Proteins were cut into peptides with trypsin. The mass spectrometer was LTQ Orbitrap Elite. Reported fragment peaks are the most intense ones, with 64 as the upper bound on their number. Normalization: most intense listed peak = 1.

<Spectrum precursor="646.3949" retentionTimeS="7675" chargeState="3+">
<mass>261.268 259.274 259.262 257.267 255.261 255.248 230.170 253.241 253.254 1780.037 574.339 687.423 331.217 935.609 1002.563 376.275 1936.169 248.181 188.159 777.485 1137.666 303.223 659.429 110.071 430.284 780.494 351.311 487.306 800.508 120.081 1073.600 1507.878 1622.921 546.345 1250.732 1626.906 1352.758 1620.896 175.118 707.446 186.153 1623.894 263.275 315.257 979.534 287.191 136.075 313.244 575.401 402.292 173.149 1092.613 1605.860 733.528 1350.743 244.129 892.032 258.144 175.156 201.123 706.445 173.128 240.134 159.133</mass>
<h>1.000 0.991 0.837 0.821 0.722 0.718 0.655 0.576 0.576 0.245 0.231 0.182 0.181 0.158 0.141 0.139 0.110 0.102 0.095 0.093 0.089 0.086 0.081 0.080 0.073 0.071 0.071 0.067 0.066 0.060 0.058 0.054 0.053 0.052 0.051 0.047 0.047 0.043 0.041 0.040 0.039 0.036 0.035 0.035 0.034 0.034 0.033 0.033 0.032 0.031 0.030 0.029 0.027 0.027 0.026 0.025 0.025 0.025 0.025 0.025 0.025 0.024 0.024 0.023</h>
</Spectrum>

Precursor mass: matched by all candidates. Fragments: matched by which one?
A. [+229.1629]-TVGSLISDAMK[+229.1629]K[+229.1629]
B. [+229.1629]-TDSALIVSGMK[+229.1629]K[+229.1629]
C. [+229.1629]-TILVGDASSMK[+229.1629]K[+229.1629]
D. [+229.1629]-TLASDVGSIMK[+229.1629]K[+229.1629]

(A)
The number of matched b and y ions is 13 for A, 4 for B, 4 for C and 4 for D.

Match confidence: 99%
Marked peaks: 230.170 [cleaved tag], 303.223 [a1+], 331.217 [b1+], 376.275 [y1+], 402.292 [a2+], 430.284 [b2+], 487.306 [b3+], 546.345 [a4+], 574.339 [b4+], 659.429 [a5+], 687.423 [b5+], 733.528 [y2+], 800.508 [b6+], 935.609 [y4+], 1002.563 [b8+], 1073.600 [b9+], 1137.666 [y6+], 1507.878 [y10+]